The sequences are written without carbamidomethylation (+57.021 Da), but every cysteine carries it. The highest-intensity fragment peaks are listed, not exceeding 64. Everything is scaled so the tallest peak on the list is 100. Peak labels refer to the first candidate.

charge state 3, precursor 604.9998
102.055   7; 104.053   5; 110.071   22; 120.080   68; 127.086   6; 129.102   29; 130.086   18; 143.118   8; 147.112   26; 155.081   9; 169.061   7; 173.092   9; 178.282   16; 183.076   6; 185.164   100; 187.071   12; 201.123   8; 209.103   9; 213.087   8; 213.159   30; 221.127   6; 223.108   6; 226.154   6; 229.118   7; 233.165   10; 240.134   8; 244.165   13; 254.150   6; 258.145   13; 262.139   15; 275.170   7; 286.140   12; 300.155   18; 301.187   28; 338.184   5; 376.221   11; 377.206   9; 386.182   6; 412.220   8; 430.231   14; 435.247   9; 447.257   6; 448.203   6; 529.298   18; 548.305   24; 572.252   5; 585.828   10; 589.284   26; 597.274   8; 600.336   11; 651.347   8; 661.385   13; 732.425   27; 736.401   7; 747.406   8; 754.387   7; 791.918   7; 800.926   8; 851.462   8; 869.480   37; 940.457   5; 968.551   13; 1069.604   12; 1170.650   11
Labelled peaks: 102.055 is immonium E, 104.053 is immonium M, 110.071 is immonium H, 129.102 is y1-H2O, 130.086 is y1-NH3, 147.112 is y1, 155.081 is TA-H2O internal, 169.061 is EG-H2O internal, 173.092 is TA internal, 185.164 is a2, 187.071 is EG internal, 201.123 is TV internal, 209.103 is HA internal, 213.159 is b2, 229.118 is VE internal, 258.145 is y2-NH3, 275.170 is y2, 286.140 is VEG internal, 300.155 is EGL internal, 338.184 is TVH internal, 376.221 is y3, 430.231 is y4-NH3, 435.247 is y8 2+, 447.257 is y4, 548.305 is y5, 585.828 is y11 2+, 651.347 is y12 2+, 661.385 is y6, 732.425 is y7, 736.401 is y14 2+, 791.918 is y15-H2O 2+, 800.926 is y15 2+, 851.462 is y8-H2O, 869.480 is y8, 968.551 is y9, 1069.604 is y10, 1170.650 is y11
Leading candidate: IVEGLMTTVHAITATQK
Chance of being right: 99%
Alternative assignments: none found
Modifications: none
Precursor mass error: -2.2 ppm
Bond coverage: 14 of 16
Organism: Homo sapiens
Measured neutral mass: 1811.978 Da
Residues the ladder does not order: I1-V2, G4-L5

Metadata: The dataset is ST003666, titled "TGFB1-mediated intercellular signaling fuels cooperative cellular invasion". Sample from Homo sapiens. The study asks how leader and follower cell subpopulations, isolated from a collectively invading cancer cell population by image-guided selection (SaGA), communicate during cooperative invasion. Conditioned media from the two subpopulations were compared by label-free proteomics to define differences in their secreted proteins. Conditioned media from leader and follower cultures; label-free LC-MS/MS proteomics on Orbitrap Fusion Lumos, searched against human UniProtKB/Swiss-Prot. Sample details: material: conditioned medium; strain: follower subpopulation. The digesting enzyme was trypsin. Fragment spectra were generated by HCD and measured on Thermo Orbitrap Fusion Lumos Tribrid.